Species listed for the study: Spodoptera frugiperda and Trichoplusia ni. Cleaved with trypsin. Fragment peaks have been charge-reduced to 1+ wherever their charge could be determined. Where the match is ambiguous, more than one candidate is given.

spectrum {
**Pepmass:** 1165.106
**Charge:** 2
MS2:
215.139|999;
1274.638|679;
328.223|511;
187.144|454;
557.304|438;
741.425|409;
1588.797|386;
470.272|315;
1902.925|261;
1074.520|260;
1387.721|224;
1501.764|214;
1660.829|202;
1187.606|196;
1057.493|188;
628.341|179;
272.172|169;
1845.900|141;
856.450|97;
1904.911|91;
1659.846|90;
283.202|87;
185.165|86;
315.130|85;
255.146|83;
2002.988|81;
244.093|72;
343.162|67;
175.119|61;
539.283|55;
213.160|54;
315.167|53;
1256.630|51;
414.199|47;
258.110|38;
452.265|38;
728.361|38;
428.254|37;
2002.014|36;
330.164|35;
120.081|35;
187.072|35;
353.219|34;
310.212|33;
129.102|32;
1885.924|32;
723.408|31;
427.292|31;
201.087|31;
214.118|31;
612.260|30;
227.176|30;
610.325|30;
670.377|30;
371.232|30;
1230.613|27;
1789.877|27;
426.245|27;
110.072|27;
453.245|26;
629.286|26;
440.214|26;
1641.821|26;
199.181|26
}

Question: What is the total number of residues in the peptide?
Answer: Peptide length = 22 residues.

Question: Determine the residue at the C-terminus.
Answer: Arginine, symbol R.

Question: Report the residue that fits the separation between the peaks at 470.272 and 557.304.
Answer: That is a gap of 87.032, so it matches serine (S) (residue mass 87.032).

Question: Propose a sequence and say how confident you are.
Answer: TLIVGGEASNLSIW[+31.9898]DLASPTPR
Estimated probability: 0.90

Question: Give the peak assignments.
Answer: b2+ (215.139); y11+ (1274.638); b3+ (328.223); a2+ (187.144); y5+ (557.304); b15+ (1588.797); y4+ (470.272); y18+ (1902.925); y9+ (1074.520); y12+ (1387.721); y13+ (1501.764); y10+ (1187.606); y9-NH3+ (1057.493); y6+ (628.341); y2+ (272.172); y17+ (1845.900); y8+ (856.450); y15+ (1659.846); int(IV-CO) (185.165); int(GGEA) (315.130); y2-NH3+ (255.146); int(GGE) (244.093); int(VGGE) (343.162); y1+ (175.119); int(IV) (213.160); int(SNL) (315.167); y11-H2O+ (1256.630); int(GEA) (258.110); y4-H2O+ (452.265); int(NLSI) (428.254); int(GE) (187.072); b3-H2O+ (310.212); b8-H2O+ (723.408); b4+ (427.292); int(EA) (201.087); int(VGG) (214.118); int(LI) (227.176); y6-H2O+ (610.325); b7+ (670.377); y4-NH3+ (453.245); y15-H2O+ (1641.821); int(LI-CO) (199.181)